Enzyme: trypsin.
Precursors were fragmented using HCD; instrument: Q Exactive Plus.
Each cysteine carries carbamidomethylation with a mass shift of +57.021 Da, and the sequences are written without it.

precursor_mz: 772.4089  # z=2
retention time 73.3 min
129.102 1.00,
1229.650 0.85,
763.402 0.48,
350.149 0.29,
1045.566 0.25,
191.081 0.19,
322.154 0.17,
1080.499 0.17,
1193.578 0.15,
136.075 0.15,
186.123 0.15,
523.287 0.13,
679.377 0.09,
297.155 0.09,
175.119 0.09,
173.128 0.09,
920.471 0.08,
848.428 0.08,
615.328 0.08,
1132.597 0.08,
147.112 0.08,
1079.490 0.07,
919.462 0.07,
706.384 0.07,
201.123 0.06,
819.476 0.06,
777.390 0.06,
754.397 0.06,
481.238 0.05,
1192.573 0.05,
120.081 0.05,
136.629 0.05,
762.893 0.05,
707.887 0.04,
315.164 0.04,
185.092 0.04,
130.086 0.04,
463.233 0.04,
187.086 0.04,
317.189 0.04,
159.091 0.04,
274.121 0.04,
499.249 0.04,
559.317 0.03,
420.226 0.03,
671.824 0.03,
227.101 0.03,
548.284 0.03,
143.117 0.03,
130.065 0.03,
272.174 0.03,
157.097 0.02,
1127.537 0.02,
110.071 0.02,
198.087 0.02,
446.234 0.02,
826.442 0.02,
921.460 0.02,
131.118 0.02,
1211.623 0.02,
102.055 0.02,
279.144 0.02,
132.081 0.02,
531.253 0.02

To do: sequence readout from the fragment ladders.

In neutral form, the 2+ precursor at m/z 772.4089 has a mass of 1542.803 Da.

Beginning at water plus a proton (19.018), read the y ions from the C-terminus:
y1 175.119: +156.101 = R
y3 317.189: +142.070 = a mass that would fit A + A
y4 446.234: +129.045 = E
y5 559.317: +113.083 = L/I
y6 706.384: +147.067 = F
y7 819.476: +113.092 = L/I
y9 1045.566: +226.090 = a gap that fits E + P (order open)
y10 1132.597: +87.031 = S
y11 1229.650: +97.053 = P
Gap between the last y ion and the whole peptide (MH+): 314.16 = a gap that fits K + W (order open)

b series, N-terminal end first, starting from the mass of a proton (1.007):
b 315.164: +314.157 = a gap that fits K + W, or Q + W (order open)
b 499.249: +184.085 = a gap that fits P + S (order open)

Result: [gap 314.157]PS[gap 226.090]LFLE[gap 142.070]R, incomplete where a mass is shown. L stands for leucine or isoleucine, which have the same mass.

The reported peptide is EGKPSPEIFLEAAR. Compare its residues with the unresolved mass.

- EGK: calculated 314.159, observed 314.157
- PE: calculated 226.095, observed 226.090
- AA: calculated 142.074, observed 142.070
Whole peptide: calculated 1542.804 Da, measured 1542.803.

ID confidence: firm
Ion assignments: [(175.119, "y1"), (317.189, "y3"), (446.234, "y4"), (559.317, "y5"), (706.384, "y6"), (819.476, "y7"), (1045.566, "y9"), (523.287, "y9 2+"), (1132.597, "y10"), (1229.650, "y11"), (615.328, "y11 2+"), (679.377, "y12 2+"), (707.887, "y13 2+"), (315.164, "b3"), (499.249, "b5"), (1211.623, "y11-H2O"), (297.155, "b3-H2O"), (481.238, "b5-H2O"), (102.055, "a1"), (763.402, "p-H2O 2+"), (157.097, "internal PS-CO"), (185.092, "internal PS"), (186.123, "internal GK"), (227.101, "internal PE"), (120.081, "imm F")]
Probable co-eluting peptide: YWLCAATQQCIK [z=2] - y1 147.112, b2 350.149, y3 420.226, b3 463.233, y4 548.284, y6 777.390, y7 848.428, y8 919.462, y9 1079.490, y10 1192.573